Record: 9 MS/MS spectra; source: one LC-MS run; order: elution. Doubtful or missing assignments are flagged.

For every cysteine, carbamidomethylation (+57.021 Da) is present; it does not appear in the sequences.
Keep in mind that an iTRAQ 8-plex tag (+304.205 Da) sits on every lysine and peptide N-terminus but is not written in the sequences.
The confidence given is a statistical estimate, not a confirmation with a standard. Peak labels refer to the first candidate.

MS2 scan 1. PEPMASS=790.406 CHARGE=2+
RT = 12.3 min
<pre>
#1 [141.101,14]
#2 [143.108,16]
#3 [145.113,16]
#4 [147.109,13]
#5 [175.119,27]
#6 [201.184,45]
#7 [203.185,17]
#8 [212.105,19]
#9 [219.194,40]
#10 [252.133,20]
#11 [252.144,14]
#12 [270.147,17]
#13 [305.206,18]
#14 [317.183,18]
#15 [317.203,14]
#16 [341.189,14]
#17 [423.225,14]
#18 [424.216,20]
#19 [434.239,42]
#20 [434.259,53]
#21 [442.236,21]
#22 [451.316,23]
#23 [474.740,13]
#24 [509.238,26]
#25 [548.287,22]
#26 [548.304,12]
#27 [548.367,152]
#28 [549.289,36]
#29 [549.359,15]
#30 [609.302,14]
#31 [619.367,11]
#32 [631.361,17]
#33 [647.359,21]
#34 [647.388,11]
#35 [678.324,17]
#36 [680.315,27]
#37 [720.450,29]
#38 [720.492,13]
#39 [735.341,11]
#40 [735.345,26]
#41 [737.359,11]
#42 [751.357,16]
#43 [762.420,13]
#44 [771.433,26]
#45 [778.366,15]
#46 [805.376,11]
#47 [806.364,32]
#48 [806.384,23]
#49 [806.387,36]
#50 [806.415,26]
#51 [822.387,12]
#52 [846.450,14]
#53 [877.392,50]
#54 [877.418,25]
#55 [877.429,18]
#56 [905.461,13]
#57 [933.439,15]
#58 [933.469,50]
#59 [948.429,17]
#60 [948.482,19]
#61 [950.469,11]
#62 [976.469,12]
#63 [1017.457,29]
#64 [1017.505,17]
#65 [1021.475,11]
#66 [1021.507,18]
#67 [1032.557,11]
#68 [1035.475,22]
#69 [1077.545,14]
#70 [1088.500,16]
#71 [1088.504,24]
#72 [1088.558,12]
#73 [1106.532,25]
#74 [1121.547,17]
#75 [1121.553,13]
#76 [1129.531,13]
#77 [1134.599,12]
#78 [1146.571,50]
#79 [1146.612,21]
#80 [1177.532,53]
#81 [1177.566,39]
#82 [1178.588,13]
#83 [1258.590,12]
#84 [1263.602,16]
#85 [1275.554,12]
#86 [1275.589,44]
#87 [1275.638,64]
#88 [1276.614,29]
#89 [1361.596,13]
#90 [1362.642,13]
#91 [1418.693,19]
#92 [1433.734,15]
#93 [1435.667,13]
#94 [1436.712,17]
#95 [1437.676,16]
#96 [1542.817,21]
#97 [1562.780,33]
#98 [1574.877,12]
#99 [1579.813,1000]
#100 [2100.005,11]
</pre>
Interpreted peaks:
mz,ion
175.119,y1
434.259,b1
548.304,b2
619.367,a3
647.359,b3
933.439,b6-17
933.469,y9
950.469,b6
1021.507,b7
1129.531,y11-17
1134.599,b8
1146.571,y11
Peptide call: ENVSSEALEAAR [high]

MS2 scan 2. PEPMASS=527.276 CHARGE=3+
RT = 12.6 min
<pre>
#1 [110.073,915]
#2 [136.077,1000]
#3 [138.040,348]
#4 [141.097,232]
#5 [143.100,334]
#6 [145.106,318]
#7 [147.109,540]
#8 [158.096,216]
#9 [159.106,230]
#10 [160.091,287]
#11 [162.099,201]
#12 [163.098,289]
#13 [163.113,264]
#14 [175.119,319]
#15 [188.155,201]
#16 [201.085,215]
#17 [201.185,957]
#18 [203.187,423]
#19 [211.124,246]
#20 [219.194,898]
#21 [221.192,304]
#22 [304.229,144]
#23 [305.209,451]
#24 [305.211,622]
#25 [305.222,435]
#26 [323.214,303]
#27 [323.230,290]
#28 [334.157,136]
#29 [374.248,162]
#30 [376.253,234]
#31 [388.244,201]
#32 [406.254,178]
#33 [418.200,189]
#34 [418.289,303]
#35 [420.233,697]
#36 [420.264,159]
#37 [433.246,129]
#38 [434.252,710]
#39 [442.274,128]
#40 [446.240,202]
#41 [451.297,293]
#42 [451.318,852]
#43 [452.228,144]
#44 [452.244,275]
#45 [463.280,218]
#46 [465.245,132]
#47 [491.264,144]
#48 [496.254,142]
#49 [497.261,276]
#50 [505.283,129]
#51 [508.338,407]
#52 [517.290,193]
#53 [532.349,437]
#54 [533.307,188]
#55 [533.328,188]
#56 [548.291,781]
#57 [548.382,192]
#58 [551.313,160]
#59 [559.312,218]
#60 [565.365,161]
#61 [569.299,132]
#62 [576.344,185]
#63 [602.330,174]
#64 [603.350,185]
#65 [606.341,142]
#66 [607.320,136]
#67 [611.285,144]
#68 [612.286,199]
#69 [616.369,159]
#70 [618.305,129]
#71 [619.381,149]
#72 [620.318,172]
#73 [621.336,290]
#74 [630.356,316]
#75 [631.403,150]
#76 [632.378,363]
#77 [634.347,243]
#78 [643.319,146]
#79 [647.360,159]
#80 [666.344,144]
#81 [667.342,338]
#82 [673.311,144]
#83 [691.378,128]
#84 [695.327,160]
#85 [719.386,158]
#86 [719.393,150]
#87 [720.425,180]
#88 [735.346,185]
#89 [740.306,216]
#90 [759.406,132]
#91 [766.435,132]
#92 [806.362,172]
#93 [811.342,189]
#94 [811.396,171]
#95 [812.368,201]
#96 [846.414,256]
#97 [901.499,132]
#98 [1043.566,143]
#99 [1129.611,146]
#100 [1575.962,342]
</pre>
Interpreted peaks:
mz,ion
175.119,y1
305.211,cleaved tag
406.254,a1
434.252,b1
446.240,y4
548.291,b2
559.312,y5
619.381,a3
630.356,y6
647.360,b3
759.406,y7
Peptide call: ENVSSEALEAAR [high]

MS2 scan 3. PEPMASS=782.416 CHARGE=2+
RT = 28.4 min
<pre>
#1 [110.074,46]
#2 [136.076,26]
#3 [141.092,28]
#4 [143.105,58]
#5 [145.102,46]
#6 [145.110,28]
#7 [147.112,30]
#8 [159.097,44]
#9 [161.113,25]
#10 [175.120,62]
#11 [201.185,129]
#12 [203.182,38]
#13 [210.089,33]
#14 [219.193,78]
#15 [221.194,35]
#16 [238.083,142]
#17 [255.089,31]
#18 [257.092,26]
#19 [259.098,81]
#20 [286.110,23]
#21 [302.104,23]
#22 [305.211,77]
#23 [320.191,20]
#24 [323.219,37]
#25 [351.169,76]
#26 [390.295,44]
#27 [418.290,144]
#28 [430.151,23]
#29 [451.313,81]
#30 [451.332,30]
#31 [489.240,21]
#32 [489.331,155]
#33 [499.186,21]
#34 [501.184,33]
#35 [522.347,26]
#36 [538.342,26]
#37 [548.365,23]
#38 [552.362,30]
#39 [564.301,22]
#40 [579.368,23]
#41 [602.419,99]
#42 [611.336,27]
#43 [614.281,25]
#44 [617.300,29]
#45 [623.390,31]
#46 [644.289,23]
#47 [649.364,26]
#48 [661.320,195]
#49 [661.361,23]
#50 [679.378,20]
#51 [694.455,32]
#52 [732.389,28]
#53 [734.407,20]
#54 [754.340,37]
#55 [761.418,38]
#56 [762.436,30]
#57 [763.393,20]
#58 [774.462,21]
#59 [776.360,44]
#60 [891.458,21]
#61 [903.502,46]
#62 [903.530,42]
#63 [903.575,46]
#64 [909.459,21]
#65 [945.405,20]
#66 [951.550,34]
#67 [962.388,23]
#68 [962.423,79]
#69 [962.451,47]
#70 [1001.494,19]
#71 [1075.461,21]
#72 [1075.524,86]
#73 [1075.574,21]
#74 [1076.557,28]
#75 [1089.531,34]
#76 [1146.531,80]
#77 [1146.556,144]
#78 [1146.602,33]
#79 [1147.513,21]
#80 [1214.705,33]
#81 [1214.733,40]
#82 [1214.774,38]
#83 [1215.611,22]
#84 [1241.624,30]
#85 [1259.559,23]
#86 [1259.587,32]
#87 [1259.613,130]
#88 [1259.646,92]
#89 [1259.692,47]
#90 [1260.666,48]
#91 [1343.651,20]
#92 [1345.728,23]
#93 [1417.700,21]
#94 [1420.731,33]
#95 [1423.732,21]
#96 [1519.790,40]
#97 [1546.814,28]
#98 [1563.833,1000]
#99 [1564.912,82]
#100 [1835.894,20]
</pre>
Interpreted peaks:
mz,ion
175.120,y1
305.211,cleaved tag
390.295,a1
418.290,b1
489.240,y4
489.331,b2
602.419,b3
644.289,y6-17
661.320,y6
776.360,y7
903.530,b5
945.405,y8-17
962.423,y8
1075.524,y9
1146.556,y10
1260.666,b9
1563.833,prec
Peptide call: LAIWDTAGQER [very high]

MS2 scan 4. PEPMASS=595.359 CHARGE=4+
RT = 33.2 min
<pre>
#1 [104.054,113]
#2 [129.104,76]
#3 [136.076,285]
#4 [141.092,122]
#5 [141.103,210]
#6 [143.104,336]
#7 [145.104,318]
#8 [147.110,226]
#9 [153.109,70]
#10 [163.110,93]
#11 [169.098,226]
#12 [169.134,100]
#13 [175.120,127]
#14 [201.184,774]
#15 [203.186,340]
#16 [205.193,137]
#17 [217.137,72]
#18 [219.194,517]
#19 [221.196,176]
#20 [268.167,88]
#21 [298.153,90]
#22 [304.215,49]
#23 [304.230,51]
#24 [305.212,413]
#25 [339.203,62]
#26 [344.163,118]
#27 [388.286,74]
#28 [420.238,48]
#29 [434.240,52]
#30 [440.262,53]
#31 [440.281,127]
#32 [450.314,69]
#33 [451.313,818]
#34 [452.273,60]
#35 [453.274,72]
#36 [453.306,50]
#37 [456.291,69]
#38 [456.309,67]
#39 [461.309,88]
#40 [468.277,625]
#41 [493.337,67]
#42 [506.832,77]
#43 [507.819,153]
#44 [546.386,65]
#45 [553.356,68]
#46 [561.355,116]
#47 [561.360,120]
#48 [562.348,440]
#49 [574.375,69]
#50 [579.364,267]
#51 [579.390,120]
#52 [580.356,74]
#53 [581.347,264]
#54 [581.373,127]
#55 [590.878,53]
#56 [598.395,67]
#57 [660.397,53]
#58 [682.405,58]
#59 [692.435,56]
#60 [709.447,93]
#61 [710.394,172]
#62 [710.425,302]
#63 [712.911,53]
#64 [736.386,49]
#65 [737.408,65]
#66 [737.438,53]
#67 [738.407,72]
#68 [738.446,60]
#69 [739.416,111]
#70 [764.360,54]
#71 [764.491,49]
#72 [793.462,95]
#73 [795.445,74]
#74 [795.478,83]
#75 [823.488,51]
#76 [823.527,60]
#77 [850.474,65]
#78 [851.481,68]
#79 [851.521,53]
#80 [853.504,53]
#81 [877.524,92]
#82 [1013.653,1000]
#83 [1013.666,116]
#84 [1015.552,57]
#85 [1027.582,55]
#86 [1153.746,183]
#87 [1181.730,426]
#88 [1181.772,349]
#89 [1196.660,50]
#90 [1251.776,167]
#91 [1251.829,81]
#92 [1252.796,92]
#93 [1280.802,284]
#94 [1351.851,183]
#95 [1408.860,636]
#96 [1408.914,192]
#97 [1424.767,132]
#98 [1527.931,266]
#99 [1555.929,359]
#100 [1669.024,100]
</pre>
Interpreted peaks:
mz,ion
104.054,immonium M
136.076,immonium Y
305.212,cleaved tag
440.281,a1
451.313,y1
468.277,b1
553.356,a2
561.360,y2-18
562.348,y2-17
579.364,y2
581.347,b2
710.425,y3
823.488,y4
1013.666,b3
1027.582,y6
1153.746,a5
1181.730,b5
1280.802,b6
1351.851,b7
1408.860,b8
1527.931,a9
1555.929,b9
1669.024,b10
Peptide call: YLKPAVAGFLMQK [very high]

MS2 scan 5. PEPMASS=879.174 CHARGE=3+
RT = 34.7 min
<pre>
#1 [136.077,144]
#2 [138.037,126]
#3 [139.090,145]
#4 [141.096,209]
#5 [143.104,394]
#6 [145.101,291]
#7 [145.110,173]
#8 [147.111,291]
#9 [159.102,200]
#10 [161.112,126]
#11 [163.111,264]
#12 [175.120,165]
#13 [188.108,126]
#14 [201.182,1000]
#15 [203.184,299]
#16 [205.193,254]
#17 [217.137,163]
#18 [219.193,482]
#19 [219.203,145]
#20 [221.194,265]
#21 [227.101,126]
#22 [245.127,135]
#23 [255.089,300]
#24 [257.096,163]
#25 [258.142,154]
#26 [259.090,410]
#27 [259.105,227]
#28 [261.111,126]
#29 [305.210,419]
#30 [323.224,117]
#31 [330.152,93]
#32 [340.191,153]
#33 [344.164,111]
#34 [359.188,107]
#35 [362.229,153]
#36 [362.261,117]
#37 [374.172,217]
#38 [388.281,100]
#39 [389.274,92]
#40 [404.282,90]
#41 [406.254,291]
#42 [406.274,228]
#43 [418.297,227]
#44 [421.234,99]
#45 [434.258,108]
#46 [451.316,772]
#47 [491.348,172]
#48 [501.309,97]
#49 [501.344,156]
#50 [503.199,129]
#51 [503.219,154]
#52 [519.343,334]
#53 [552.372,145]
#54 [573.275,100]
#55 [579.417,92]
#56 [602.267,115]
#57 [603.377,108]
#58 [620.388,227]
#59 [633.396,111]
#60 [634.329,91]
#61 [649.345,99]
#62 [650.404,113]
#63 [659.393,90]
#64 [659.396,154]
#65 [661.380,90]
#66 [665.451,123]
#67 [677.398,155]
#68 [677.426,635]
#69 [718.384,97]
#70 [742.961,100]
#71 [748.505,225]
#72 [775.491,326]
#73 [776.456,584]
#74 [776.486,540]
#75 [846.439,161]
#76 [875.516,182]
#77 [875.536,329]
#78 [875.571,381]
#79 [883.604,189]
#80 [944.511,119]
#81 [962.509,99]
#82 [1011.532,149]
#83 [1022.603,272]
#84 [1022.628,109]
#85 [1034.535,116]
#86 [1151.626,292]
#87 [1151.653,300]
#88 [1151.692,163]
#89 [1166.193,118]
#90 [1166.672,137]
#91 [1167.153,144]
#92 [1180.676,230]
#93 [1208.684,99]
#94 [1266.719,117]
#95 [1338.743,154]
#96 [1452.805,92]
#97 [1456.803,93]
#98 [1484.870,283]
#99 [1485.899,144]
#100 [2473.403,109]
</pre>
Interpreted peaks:
mz,ion
258.142,internal TGV
305.210,cleaved tag
406.254,b1
451.316,y1
491.348,a2
501.344,b2-18
519.343,b2
620.388,b3
659.396,b4-18
677.426,b4
742.961,y7^2
776.486,b5
875.536,b6
883.604,y2
1022.628,b7
1151.653,b8
1484.870,y7
Peptide call: TITGVVFEPFEEVKK [low]; else TLTGVVFEPFEEVKK [low]

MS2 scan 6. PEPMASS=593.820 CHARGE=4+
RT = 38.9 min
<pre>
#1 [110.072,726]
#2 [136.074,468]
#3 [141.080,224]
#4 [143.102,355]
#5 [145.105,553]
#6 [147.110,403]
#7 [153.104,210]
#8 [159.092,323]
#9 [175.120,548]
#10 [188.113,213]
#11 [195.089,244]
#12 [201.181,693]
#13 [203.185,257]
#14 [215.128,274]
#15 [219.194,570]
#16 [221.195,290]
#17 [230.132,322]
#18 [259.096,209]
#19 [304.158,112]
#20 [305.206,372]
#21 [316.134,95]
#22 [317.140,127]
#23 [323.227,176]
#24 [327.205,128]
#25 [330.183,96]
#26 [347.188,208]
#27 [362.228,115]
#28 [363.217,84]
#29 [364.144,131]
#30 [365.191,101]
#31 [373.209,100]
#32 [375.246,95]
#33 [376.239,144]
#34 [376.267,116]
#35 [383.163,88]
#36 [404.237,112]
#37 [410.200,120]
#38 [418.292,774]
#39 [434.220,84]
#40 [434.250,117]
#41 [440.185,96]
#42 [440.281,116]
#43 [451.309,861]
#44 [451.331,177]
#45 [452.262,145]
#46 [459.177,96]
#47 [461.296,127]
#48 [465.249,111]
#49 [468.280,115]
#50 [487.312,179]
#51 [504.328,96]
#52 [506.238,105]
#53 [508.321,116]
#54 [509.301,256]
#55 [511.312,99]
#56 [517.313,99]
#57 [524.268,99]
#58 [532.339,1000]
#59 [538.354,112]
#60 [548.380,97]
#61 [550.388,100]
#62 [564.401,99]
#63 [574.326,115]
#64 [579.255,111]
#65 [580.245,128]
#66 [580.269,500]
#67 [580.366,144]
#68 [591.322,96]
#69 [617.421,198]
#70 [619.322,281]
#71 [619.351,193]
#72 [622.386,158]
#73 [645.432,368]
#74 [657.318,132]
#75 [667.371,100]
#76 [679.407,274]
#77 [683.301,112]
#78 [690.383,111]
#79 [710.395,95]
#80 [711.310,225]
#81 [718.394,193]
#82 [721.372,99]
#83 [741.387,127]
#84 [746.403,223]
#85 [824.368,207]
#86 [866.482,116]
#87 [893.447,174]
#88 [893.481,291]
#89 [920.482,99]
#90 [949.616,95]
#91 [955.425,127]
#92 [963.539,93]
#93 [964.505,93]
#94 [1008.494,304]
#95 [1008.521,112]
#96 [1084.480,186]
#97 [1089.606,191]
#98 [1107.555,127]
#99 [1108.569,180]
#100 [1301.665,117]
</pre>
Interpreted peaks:
mz,ion
110.072,immonium H
175.120,y1
304.158,y2
365.191,y6-17^2
418.292,b1
506.238,internal PGHVD
532.339,b2
617.421,a3
645.432,b3
741.387,y13-18^2
746.403,y6
893.481,y7
1008.494,y8
1107.555,y9
1301.665,y11
Peptide call: INIIDTPGHVDFTLEVER [high]

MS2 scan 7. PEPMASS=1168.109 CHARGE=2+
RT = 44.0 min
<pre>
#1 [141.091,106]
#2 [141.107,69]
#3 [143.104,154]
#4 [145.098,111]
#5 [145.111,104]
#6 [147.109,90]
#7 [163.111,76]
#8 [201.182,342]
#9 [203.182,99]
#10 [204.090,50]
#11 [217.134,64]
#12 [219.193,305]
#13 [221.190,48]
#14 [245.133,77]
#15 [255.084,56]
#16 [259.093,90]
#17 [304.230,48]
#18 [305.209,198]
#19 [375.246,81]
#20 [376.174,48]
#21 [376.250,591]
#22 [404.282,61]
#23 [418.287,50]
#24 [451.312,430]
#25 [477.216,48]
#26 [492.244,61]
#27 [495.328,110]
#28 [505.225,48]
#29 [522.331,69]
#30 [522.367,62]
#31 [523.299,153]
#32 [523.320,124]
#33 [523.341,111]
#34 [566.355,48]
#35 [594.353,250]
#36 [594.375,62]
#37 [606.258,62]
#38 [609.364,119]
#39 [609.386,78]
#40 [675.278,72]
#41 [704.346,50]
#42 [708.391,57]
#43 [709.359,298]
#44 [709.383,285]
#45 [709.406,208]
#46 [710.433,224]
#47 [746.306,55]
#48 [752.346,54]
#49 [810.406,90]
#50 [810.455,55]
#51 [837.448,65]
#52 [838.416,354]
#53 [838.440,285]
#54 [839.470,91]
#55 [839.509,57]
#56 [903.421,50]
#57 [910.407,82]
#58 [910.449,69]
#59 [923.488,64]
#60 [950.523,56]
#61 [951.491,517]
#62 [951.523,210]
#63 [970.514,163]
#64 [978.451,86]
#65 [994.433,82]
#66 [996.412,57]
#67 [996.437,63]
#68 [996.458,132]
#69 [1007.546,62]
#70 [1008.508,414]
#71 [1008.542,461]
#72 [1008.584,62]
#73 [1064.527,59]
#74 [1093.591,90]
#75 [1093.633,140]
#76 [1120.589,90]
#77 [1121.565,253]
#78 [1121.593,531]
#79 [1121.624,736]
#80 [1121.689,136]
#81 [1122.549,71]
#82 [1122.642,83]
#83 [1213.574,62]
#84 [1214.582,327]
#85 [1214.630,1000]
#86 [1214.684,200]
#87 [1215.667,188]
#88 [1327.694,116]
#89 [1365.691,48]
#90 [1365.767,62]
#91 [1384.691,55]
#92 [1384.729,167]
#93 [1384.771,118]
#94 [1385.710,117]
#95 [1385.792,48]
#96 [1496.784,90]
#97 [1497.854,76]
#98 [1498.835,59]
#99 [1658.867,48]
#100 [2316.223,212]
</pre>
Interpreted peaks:
mz,ion
305.209,cleaved tag
376.250,b1
451.312,y1
495.328,a2
523.320,b2
566.355,a3
594.353,b3
606.258,internal PFMET
609.386,y3
709.383,b4
710.433,y4
838.416,b5
839.470,y5
951.523,b6
970.514,y6
1008.542,b7
1121.624,b8
1214.630,y8
1384.729,y10
1496.784,b11
1497.854,y11
Peptide call: AFADEIGIPFMETSAK [very high]

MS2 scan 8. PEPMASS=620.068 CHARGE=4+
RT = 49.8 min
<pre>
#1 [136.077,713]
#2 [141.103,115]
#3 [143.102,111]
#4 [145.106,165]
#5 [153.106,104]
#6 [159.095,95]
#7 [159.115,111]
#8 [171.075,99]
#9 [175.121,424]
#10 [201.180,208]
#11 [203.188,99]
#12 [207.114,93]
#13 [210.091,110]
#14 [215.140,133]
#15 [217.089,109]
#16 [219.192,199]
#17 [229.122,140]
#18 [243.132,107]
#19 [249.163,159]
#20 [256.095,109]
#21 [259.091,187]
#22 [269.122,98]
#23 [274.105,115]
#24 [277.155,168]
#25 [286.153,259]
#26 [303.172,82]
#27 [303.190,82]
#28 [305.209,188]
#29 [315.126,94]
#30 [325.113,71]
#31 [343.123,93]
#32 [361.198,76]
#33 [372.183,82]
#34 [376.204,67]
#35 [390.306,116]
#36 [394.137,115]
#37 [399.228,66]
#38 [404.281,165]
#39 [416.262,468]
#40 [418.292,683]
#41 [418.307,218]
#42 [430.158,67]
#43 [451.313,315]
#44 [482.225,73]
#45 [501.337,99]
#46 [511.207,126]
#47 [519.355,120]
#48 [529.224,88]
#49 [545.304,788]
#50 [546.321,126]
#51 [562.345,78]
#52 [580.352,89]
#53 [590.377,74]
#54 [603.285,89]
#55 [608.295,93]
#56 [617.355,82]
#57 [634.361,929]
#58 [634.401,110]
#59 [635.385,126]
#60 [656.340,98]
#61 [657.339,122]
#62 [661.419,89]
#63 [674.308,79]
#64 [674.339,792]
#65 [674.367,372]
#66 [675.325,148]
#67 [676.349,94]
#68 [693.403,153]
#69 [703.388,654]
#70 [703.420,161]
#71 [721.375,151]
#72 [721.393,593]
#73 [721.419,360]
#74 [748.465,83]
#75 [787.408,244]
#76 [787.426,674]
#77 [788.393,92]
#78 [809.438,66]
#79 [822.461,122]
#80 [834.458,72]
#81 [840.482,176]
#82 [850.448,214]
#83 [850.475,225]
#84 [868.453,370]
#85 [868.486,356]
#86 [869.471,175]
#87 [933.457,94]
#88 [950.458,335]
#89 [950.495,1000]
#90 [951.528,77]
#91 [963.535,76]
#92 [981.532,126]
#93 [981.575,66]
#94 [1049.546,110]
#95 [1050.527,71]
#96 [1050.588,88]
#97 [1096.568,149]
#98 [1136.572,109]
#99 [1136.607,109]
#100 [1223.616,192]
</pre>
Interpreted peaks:
mz,ion
136.077,immonium Y
175.121,y1
243.132,internal LE
259.091,internal EE
277.155,internal YL
286.153,y2-17
303.172,y2
305.209,cleaved tag
390.306,a1
399.228,y3-17
416.262,y3
418.292,b1
501.337,b2-18
519.355,b2
545.304,y4
634.361,b3
656.340,y5-18
674.339,y5
693.403,a4
703.388,b4-18
721.393,b4
787.426,y6
850.448,b5-18
868.486,b5
933.457,y7-17
950.495,y7
963.535,b6-18
981.575,b6
1049.546,y8
1096.568,b7
1136.607,y9
1223.616,y10
Peptide call: LTDSFLDGTSSVYLEELQR [very high]

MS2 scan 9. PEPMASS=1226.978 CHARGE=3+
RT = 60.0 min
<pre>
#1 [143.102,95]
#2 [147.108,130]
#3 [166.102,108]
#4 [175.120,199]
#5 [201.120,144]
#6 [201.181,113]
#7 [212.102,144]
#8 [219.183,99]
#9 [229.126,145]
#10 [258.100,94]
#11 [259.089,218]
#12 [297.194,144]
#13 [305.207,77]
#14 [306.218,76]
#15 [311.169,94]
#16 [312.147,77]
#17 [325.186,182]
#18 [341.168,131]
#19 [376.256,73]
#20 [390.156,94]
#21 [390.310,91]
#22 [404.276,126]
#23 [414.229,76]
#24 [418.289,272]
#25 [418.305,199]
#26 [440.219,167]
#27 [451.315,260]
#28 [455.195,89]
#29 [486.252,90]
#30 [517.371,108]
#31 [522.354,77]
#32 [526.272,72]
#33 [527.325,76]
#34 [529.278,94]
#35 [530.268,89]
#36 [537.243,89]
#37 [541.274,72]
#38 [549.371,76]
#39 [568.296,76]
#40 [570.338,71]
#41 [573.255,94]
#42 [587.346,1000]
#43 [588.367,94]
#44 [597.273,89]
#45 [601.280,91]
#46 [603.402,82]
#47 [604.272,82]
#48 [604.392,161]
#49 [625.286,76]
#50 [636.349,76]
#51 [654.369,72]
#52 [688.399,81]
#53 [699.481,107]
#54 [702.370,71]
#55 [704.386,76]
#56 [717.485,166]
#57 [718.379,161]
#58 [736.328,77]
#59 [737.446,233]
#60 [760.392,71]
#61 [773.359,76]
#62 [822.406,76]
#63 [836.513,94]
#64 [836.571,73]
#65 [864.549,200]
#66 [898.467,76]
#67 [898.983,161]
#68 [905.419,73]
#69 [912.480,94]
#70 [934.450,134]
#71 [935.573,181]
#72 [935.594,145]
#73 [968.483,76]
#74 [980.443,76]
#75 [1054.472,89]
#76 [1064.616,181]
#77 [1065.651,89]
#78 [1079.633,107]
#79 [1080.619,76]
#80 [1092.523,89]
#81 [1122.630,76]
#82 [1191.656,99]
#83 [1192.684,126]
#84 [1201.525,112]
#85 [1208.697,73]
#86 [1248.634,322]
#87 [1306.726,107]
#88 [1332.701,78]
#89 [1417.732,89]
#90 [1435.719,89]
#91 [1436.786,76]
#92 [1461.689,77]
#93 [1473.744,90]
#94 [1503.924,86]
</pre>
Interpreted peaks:
mz,ion
175.120,y1
212.102,internal PGG
311.169,internal VPGG
325.186,internal AVPG
390.310,a1
418.289,b1
517.371,b2
587.346,y5
604.392,b3
699.481,b4-18
702.370,y6
717.485,b4
864.549,b5
934.450,y8
935.594,b6
1064.616,b7
1092.523,y10
1192.684,b8
1248.634,y12
1306.726,b9
Peptide call: IVSLFAEQNELQFAVPGGLIGVGTTMDPTLTR [high]

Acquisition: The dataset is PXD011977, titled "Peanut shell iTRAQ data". This one is from Arachis hypogaea. Proteomic identification and quantitation of peanut shells under different treatment conditions. Samples were iTRAQ-labelled, pooled into two multiplexed sets, and each set was separated into high-pH reversed-phase fractions analysed by LC-MS/MS. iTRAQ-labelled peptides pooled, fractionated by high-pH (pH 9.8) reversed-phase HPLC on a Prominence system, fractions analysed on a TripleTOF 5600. Sample details: run type: fraction series; material: shell; extract: high-pH reversed-phase peptide fraction; itraq channels: mixed treatment conditions. Protein digestion was performed with trypsin. Run on TripleTOF 5600.